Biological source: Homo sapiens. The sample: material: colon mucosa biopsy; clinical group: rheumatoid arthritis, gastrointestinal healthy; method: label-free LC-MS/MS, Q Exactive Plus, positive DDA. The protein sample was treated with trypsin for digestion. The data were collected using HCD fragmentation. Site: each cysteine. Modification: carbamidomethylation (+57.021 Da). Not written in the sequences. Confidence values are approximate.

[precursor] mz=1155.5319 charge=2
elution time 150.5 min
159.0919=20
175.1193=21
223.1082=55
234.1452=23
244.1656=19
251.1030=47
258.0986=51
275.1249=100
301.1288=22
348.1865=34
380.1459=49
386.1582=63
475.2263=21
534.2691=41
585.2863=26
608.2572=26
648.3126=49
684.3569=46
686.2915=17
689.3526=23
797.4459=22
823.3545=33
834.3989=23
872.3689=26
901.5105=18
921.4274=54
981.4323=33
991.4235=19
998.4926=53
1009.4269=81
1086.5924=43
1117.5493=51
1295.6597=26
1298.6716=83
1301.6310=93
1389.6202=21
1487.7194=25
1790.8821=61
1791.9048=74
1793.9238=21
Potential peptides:
- HHEGFTNWPSPVSWNWNSK - confident
PTMs: none; Formula: C107H140N30O29; Matched intensity: 50%; Observed mass: 2309.049 Da
Annotated peaks: immonium W (159.0919), y2 (234.1452), b2 (275.1249), internal NW (301.1288), y3 (348.1865), b3-H2O (386.1582), y4 (534.2691), b5 (608.2572), y5 (648.3126), b7 (823.3545), y6 (834.3989), y7 (921.4274), a8 (981.4323), b8-H2O (991.4235), b8 (1009.4269), y9 (1117.5493), y11 (1301.6310), b12 (1389.6202), y12 (1487.7194)